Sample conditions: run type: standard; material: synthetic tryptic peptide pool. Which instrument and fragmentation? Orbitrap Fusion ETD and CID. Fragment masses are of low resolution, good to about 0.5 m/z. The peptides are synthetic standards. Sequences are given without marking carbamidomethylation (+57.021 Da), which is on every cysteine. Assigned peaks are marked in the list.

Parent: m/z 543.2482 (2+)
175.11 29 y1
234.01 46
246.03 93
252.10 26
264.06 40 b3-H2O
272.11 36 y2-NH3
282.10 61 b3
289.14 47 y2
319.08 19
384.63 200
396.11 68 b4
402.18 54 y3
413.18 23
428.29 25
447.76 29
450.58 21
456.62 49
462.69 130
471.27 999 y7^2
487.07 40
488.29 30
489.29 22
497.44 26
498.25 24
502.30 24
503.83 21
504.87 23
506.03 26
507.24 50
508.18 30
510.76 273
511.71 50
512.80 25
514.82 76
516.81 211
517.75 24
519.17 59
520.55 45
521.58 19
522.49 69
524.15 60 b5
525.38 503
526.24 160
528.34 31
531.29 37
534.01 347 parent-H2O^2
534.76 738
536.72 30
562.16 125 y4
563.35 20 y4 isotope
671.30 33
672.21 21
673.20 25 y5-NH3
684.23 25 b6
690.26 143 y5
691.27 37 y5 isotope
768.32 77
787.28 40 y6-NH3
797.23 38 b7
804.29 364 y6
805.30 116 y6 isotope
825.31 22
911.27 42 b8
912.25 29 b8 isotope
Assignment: GSHNQCLNR (prob. 0.99)
Calculated mass: 1084.4832 Da
Explained intensity: 44%
Bonds covered: 7 of 8
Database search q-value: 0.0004
Precursor neutral mass: 1084.482 Da
Termini: one end was not made by the enzyme